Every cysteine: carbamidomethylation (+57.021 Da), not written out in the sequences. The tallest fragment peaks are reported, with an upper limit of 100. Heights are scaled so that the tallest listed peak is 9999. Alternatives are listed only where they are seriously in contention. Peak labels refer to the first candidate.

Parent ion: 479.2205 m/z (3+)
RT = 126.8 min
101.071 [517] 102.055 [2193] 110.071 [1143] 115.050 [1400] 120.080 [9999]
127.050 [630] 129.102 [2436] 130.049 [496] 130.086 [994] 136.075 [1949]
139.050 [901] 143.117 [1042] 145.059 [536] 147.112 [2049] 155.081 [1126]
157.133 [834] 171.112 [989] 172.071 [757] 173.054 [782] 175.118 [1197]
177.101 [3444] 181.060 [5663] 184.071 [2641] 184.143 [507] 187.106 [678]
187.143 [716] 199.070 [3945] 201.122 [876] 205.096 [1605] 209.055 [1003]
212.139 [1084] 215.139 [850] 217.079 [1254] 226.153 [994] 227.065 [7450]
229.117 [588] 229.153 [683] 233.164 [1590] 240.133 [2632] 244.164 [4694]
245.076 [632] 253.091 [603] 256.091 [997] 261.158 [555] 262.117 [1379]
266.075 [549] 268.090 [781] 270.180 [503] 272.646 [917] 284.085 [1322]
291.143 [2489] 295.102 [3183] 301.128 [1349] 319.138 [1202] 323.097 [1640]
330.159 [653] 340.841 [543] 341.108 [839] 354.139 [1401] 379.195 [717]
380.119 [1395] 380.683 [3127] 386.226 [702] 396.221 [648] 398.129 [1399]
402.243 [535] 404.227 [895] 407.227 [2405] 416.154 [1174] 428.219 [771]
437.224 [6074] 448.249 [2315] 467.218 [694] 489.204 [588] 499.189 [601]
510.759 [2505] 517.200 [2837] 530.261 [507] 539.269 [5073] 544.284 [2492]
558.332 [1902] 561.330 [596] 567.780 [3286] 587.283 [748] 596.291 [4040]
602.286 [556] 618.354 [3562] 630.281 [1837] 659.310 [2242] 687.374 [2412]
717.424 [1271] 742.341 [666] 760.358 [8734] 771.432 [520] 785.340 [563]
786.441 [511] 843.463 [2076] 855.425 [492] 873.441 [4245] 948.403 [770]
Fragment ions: 147.112 -> y1 +K, 244.164 -> y2 +P, 407.227 -> y3 +Y, 544.284 -> y4 +H, 272.646 -> y4++, 659.310 -> y5 +D, 330.159 -> y5++, 760.358 -> y6 +T, 380.683 -> y6++, 873.441 -> y7 +L, 437.224 -> y7++, 510.759 -> y8++ +F, 539.269 -> y9++ +G, 567.780 -> y10++ +G, 596.291 -> y11++ +G, 245.076 -> b2 +EN(deam), 129.102 -> y1-H2O, 130.086 -> y1-NH3, 226.153 -> y2-H2O, 742.341 -> y6-H2O, 855.425 -> y7-H2O, 428.219 -> y7-H2O++, 530.261 -> y9-H2O++, 587.283 -> y11-H2O++, 227.065 -> b2-H2O, 284.085 -> b3-H2O, 341.108 -> b4-H2O, 398.129 -> b5-H2O, 102.055 -> a1, 217.079 -> a2, 115.050 -> internal GG, 145.059 -> internal N(deam)G-CO, 172.071 -> internal GGG, 173.054 -> internal N(deam)G, 177.101 -> internal GF-CO, 187.143 -> internal LT-CO, 205.096 -> internal GF, 215.139 -> internal LT, 233.164 -> internal FL-CO, 253.091 -> internal DH, 261.158 -> internal FL, 262.117 -> internal GGF, 301.128 -> internal HY, 319.138 -> internal GGGF, 354.139 -> internal TDH, 416.154 -> internal DHY, 517.200 -> internal TDHY, 110.071 -> imm H, 120.080 -> imm F, 136.075 -> imm Y
Peptide call: EN(deam)GGGFLTDHYPK, near certain, 98%
Modified residues: deamidation on N2
Elemental formula: C64H90N16O22
Bonds covered: 11 of 12

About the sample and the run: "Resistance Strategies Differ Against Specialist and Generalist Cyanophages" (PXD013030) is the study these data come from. Experimental condition: organism: Synechococcus; treatment: cyanophage infection. The protease here was trypsin. Mass spectrometer: Q Exactive. Fragmentation method: HCD.